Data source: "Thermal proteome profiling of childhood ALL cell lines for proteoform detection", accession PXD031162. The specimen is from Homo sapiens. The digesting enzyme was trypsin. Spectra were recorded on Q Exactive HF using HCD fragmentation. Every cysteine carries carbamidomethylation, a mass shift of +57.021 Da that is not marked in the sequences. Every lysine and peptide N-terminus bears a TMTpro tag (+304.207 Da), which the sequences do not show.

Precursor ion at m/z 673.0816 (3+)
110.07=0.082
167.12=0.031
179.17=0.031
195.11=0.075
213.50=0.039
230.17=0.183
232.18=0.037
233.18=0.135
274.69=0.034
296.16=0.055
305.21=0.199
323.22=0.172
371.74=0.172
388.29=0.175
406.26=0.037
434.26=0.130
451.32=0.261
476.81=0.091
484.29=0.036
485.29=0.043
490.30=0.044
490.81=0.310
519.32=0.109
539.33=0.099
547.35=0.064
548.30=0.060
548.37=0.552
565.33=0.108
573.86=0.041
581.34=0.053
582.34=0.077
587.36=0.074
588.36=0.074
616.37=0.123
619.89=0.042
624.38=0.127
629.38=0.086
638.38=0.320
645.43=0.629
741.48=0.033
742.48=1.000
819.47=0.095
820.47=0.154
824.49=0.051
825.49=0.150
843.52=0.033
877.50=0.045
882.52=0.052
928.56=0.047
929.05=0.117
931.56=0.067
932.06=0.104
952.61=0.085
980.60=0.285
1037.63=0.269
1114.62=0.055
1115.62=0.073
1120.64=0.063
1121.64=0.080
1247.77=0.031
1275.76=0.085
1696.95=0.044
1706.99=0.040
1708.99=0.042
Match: EGGKPPTPPPK, 99%
Precursor error: +2.0 ppm; Matched intensity: 64%; Bonds covered: 9 of 10; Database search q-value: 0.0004; Protein: Pleckstrin homology domain-containing family O member 2 (PLEKHO2, Q8TD55); Position in protein: 305-315; Protein's organism: Homo sapiens; Observed mass: 2016.223 Da
What each peak is: 451.32 y1, 548.37 y2, 274.69 y2++, 645.43 y3, 323.22 y3++, 742.48 y4, 371.74 y4++, 843.52 y5, 1037.63 y7, 519.32 y7++, 434.26 b1, 548.30 b3, 980.60 b4, 490.81 b4++, 539.33 b5++, 1275.76 b7, 638.38 b7++, 629.38 b7-H2O++, 406.26 a1, 952.61 a4, 1247.77 a7, 167.12 int(PP-CO), 195.11 int(PP), 296.16 int(PPT), 547.35 int(GGK), 305.21 tag ion